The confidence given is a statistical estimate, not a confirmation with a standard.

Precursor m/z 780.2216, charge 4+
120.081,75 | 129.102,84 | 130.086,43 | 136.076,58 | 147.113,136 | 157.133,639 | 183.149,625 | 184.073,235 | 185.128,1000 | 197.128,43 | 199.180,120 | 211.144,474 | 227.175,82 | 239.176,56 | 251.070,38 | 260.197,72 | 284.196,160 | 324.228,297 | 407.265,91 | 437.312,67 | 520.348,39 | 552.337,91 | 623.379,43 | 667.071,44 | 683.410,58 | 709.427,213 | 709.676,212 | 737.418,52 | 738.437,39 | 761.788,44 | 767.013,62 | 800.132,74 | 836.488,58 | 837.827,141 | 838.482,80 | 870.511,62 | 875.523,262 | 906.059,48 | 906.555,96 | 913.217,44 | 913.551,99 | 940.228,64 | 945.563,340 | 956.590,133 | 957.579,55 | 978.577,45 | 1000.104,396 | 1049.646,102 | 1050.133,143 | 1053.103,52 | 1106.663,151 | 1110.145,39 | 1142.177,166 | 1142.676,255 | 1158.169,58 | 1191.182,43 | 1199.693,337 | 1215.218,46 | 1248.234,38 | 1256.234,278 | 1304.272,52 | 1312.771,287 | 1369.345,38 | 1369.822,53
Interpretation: AIVPILLDANVSTYDKIRIILLYIFLK, 0.99
Modifications: none | Monoisotopic mass: 3116.8617 Da | Precursor mass error: -1.4 ppm | Share of listed intensity explained: 87% | Backbone bonds with an ion: 18 of 26 | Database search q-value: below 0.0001 | Species: Homo sapiens | Stretches of unproven order: A1-I2, Y14-D15, K16-L22
Labelled peaks:
Imm-F: 120.081
y1-H2O: 129.102
y1-NH3: 130.086
Imm-Y: 136.076
y1: 147.113
a2: 157.133
internal PI-CO: 183.149
b2: 185.128
internal VP: 197.128
internal IL-CO: 199.180
internal PI: 211.144
internal IL: 227.175
y2: 260.197
b3: 284.196
internal PIL: 324.228
y3: 407.265
internal PILL: 437.312
y4: 520.348
internal PILLD: 552.337
internal PILLDA: 623.379
y16+++: 667.071
y5: 683.410
y24++++: 709.427
y24++++ isotope: 709.676
y19+++: 761.788
y12++: 767.013
y20+++: 800.132
y21+++: 837.827
y22+++: 875.523
y14++: 906.059
b9: 906.555
y23+++: 913.217
y23+++ isotope: 913.551
y24+++: 945.563
y15++: 956.590
y25+++: 978.577
y16++: 1000.104
y17++: 1049.646
y18++: 1106.663
y19++: 1142.177
y19++ isotope: 1142.676
y20-NH3++: 1191.182
y20++: 1199.693
y21++: 1256.234
y22-NH3++: 1304.272
y22++: 1312.771

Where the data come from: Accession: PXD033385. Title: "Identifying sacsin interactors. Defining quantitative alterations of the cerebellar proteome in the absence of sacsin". The study's record names Homo sapiens and Mus musculus. Sample details: strain: C57BL/6; material: cerebellum; genotype: wild type; extract: whole tissue lysate (8 M urea); method: Orbitrap Exploris 480. Digestion: trypsin. Spectra were acquired by HCD fragmentation.